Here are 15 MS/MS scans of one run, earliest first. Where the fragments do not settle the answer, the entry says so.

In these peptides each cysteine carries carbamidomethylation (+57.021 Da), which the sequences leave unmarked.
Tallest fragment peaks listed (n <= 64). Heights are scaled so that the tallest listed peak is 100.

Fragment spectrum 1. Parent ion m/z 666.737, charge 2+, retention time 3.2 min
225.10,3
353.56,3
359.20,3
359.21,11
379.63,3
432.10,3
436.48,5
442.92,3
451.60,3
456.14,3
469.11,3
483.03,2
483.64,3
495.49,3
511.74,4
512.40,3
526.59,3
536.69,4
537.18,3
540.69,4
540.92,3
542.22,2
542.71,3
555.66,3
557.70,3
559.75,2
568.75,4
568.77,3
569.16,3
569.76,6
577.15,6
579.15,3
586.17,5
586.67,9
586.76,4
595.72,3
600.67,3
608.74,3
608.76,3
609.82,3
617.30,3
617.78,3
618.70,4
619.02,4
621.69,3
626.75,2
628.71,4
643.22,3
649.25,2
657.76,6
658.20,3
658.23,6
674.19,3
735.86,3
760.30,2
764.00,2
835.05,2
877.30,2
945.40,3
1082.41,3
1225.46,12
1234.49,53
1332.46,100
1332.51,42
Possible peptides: {"S(+79.97)HSGSSSPS(+79.97)PSR": "15%", "S(+79.97)HSGSSS(+79.97)PSPSR": "10%", "SHSGSSS(+79.97)PS(+79.97)PSR": "5%"}
Localization is not certain.
Ion assignments for the leading candidate:
359.20 → y3
658.23 → parent-NH3 2+
1332.46 → parent

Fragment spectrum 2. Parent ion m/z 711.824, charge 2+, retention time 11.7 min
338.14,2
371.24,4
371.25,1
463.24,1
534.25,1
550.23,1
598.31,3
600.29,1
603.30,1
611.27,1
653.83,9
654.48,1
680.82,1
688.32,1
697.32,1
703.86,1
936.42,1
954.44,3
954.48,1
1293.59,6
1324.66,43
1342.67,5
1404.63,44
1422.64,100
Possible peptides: {"EPEAASSRGS(+79.97)PVR": "60%", "EPEAASS(+79.97)RGSPVR": "15%", "EPEAAS(+79.97)SRGSPVR": "15%"}
Localization is not certain.
Ion assignments for the leading candidate:
338.14 → b3-H2O
371.24 → y3
534.25 → y10 2+
598.31 → y12-H3PO4 2+
954.44 → b10-H3PO4
1293.59 → y12
1422.64 → parent

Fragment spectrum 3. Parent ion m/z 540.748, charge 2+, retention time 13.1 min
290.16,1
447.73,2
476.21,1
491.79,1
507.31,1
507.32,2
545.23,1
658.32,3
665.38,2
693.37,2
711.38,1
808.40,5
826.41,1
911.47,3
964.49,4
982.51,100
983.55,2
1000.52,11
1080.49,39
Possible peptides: {"APRIS(+79.97)GEDR": "90%"}
Formula: C40H70N15O18P
Cleavages seen: 1 of 8
Ion assignments:
476.21 → y4
507.31 → b5-H3PO4
545.23 → y5-H3PO4
658.32 → y6-H3PO4
693.37 → b7-H3PO4
808.40 → b8-H3PO4
911.47 → y8-H3PO4
1080.49 → parent

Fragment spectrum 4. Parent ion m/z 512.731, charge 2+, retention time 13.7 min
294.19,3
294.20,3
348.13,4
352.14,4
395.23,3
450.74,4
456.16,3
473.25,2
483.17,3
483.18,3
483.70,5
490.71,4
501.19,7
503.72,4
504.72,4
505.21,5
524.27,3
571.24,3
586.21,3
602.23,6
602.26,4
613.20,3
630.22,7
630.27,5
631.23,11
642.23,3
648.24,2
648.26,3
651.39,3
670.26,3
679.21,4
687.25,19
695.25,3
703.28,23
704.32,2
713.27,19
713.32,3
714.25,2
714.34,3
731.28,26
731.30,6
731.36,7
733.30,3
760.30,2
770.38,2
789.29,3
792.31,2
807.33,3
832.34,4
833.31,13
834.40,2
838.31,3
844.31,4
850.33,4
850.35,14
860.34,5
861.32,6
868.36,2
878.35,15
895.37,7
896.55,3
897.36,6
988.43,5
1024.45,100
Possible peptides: {"RTY(+79.97)ETFK": "99%"}
Formula: C43H66N11O16P
Cleavages seen: 5 of 6
Ion assignments:
294.19 → y2
395.23 → y3
483.17 → b3-H2O
501.19 → b3
503.72 → parent-H2O 2+
524.27 → y4
613.20 → b4-NH3
630.22 → b4
703.28 → a5
713.27 → b5-H2O
714.25 → b5-NH3
731.28 → b5
850.33 → y6-H2O
850.35 → a6
860.34 → b6-H2O
861.32 → b6-NH3
868.36 → y6
878.35 → b6
1024.45 → parent

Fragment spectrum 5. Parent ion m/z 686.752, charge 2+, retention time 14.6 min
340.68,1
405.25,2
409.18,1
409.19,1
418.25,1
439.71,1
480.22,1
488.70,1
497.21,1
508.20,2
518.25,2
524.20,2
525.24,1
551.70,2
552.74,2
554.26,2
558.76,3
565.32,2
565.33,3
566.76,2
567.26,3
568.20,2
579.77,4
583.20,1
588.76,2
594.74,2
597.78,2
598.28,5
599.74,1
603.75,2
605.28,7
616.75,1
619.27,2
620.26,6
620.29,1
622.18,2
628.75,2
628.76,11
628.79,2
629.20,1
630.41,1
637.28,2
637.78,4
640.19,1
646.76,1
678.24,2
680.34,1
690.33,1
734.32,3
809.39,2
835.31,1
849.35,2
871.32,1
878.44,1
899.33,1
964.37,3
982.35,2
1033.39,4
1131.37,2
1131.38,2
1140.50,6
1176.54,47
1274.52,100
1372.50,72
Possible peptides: {"S(+79.97)TQS(+79.97)EDFSRR": "85%"}
Formula: C48H79N17O26P2
Cleavages seen: 6 of 9
Ion assignments:
340.68 → y5 2+
418.25 → y3
439.71 → y7-H3PO4 2+
488.70 → y7 2+
552.74 → y8 2+
554.26 → y9-H3PO4 2+
565.32 → y4
594.74 → y9-NH3 2+
678.24 → parent-NH3 2+
680.34 → y5
809.39 → y6
1372.50 → parent

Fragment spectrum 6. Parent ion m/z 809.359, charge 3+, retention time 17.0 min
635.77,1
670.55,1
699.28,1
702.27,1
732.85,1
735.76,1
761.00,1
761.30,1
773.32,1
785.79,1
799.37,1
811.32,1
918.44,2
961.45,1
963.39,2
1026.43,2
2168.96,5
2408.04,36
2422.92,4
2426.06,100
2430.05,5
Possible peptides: {"QESCSPHHPQVLAQQGSGSS(+79.97)PK": "40%", "QESCSPHHPQVLAQQGSGS(+79.97)SPK": "10%", "QESCSPHHPQVLAQQGS(+79.97)GSSPK": "10%"}
Localization is not certain.
Ion assignments for the leading candidate:
635.77 → b11-NH3 2+
699.28 → y7
961.45 → y18 2+
963.39 → b8
1026.43 → y10
2168.96 → y20
2426.06 → parent

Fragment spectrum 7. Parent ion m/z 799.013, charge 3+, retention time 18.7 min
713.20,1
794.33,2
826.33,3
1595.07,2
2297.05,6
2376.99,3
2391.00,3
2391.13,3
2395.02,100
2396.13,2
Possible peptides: {"RTEARSSDEENGPPSS(+79.97)PDLDR": "35%", "RTEARSSDEENGPPS(+79.97)SPDLDR": "10%", "RTEARSS(+79.97)DEENGPPSSPDLDR": "5%", "RTEARS(+79.97)SDEENGPPSSPDLDR": "5%"}
Localization is not certain.
Ion assignments for the leading candidate:
2395.02 → parent

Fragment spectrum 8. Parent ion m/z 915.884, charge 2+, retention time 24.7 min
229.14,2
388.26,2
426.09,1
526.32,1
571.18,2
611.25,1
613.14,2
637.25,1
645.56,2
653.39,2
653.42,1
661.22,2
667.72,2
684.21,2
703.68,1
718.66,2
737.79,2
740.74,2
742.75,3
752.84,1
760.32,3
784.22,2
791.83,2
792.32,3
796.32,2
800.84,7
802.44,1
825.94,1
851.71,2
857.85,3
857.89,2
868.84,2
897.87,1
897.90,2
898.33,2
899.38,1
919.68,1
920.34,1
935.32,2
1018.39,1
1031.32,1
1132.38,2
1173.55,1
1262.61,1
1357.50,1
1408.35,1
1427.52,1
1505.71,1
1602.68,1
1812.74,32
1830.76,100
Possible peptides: {"ETPY(+79.97)SEEDFQHLQK": "90%"}
Formula: C77H112N19O31P
Cleavages seen: 5 of 13
Ion assignments:
388.26 → y3
571.18 → b4
791.83 → y12-H2O 2+
792.32 → y12-NH3 2+
800.84 → y12 2+
1031.32 → b8
1173.55 → y9
1830.76 → parent

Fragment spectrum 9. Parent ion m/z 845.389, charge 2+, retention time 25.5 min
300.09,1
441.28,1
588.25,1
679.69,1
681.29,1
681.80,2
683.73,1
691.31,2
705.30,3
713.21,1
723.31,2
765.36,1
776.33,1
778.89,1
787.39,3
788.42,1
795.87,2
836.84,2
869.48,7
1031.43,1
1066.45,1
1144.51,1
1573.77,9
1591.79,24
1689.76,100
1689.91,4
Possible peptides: {"KTSAVS(+79.97)S(+79.97)PLLDQQR": "20%", "KTS(+79.97)AVSS(+79.97)PLLDQQR": "20%", "KT(+79.97)SAVSS(+79.97)PLLDQQR": "10%", "KTS(+79.97)AVS(+79.97)SPLLDQQR": "5%"}
Localization is not certain.
Ion assignments for the leading candidate:
723.31 → b7-H3PO4
869.48 → y7
1031.43 → b9
1144.51 → b10
1689.76 → parent

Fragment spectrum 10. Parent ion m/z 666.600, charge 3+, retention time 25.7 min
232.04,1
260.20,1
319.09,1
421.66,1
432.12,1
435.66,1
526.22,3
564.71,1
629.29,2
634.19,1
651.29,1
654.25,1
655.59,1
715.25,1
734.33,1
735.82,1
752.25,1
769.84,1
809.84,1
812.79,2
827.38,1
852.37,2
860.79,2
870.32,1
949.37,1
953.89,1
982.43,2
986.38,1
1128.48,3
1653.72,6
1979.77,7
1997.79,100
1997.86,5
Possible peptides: {"TY(+79.97)DATTHFETTCDDIK": "85%", "T(+79.97)YDATTHFETTCDDIK": "5%"}
Localization is not certain.
Formula: C81H121N20O35PS
Cleavages seen: 6 of 15
Ion assignments for the leading candidate:
260.20 → y2
432.12 → a3
564.71 → b9-H2O 2+
734.33 → y12 2+
769.84 → y13 2+
852.37 → y7
860.79 → b14-H2O 2+
870.32 → b7
1128.48 → y9
1653.72 → y14
1997.79 → parent

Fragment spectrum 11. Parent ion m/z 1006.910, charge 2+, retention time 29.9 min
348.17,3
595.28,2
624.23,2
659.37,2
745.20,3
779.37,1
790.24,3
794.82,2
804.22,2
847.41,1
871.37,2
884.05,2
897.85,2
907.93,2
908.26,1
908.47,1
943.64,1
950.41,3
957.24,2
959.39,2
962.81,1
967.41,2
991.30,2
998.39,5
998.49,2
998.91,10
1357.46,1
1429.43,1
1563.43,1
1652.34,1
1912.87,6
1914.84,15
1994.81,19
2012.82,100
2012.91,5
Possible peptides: {"EFMDTTGERS(+79.97)PSPLT(+79.97)GK": "30%", "EFMDTTGERS(+79.97)PS(+79.97)PLTGK": "15%"}
Localization is not certain.
Ion assignments for the leading candidate:
595.28 → y5
624.23 → b5
779.37 → y7
794.82 → y14-NH3 2+
998.39 → parent-NH3 2+
2012.82 → parent

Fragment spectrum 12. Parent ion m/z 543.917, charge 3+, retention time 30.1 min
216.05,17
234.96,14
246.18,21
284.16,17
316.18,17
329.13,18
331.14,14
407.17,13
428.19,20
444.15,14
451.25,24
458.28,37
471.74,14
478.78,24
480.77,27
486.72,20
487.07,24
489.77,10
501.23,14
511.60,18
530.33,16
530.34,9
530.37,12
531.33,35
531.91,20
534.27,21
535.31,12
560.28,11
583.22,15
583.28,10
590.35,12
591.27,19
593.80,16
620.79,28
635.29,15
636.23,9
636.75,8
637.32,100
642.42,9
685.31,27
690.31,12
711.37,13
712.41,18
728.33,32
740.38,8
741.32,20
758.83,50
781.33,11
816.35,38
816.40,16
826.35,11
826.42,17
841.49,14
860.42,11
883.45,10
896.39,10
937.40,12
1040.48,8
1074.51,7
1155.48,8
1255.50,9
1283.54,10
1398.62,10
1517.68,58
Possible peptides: {"LY(+79.97)STIRPY(+79.97)LESK": "60%", "LY(+79.97)STIRPYLES(+79.97)K": "25%"}
Localization is not certain.
Ion assignments for the leading candidate:
329.13 → a2
444.15 → b3
486.72 → y7 2+
534.27 → y8-H2O 2+
583.22 → int PY(+79.97)LE
593.80 → y9 2+
637.32 → y10 2+
758.83 → y11 2+
816.35 → y6

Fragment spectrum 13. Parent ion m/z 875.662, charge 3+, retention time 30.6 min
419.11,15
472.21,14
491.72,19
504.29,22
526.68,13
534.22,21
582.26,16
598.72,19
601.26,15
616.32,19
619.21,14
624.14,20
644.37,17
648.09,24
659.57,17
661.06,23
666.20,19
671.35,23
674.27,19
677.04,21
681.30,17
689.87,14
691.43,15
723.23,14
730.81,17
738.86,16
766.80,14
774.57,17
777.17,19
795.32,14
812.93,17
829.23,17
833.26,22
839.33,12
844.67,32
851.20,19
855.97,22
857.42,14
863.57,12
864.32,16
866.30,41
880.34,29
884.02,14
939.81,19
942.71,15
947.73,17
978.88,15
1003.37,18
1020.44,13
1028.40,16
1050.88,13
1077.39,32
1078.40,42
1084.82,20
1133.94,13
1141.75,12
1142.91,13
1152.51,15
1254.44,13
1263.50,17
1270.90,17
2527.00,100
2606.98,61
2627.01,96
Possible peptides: {"ENVEY(+79.97)IEREESDGEY(+79.97)DEFGR": "50%", "ENVEYIEREES(+79.97)DGEY(+79.97)DEFGR": "10%"}
Localization is not certain.
Ion assignments for the leading candidate:
472.21 → b4
526.68 → y8 2+
619.21 → y10-NH3 2+
866.30 → y6
880.34 → b14 2+
1077.39 → y16 2+
1254.44 → y10

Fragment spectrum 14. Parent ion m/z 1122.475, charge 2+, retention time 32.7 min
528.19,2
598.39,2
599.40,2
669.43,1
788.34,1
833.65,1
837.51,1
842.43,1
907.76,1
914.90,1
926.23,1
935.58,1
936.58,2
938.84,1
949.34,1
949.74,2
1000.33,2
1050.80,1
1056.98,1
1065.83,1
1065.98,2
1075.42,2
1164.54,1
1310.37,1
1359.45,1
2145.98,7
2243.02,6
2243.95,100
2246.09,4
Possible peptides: {"RESES(+79.97)ESDET(+79.97)PPAAPQLIK": "30%", "RES(+79.97)ESESDET(+79.97)PPAAPQLIK": "30%", "RESESES(+79.97)DET(+79.97)PPAAPQLIK": "20%"}
Localization is not certain.
Ion assignments for the leading candidate:
598.39 → y5
669.43 → y6
837.51 → y8
1000.33 → b8
1310.37 → b10
2243.95 → parent

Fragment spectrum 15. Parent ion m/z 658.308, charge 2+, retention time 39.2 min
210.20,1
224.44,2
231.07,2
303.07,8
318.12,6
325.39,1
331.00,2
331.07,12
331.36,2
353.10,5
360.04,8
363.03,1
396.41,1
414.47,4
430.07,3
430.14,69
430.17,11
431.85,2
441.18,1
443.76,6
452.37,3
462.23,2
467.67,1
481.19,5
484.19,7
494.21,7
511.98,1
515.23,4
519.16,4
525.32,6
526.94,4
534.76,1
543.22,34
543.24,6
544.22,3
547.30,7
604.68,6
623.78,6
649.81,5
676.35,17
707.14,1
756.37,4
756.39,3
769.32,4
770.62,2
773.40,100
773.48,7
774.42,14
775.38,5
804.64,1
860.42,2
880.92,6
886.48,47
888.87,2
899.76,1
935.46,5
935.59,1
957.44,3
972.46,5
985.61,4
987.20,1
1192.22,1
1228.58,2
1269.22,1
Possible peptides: {"SY(+79.97)VLPEVICR": "99%"}
Formula: C55H91N14O19PS
Cleavages seen: 6 of 9
Ion assignments:
303.07 → a2
318.12 → y2-NH3
331.07 → b2
430.14 → b3
543.22 → b4
547.30 → y4
676.35 → y5
756.37 → y6-NH3
769.32 → b6
773.40 → y6
886.48 → y7
1228.58 → y9

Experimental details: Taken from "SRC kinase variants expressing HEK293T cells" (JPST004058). The analysed material came from Homo sapiens. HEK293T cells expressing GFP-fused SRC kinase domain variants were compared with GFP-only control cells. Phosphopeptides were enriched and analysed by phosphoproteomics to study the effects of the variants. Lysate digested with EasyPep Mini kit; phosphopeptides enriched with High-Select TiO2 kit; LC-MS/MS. Experimental condition: strain: HEK293T; material: cell lysate; extract: TiO2 phosphopeptide enrichment. The proteins had been digested by trypsin.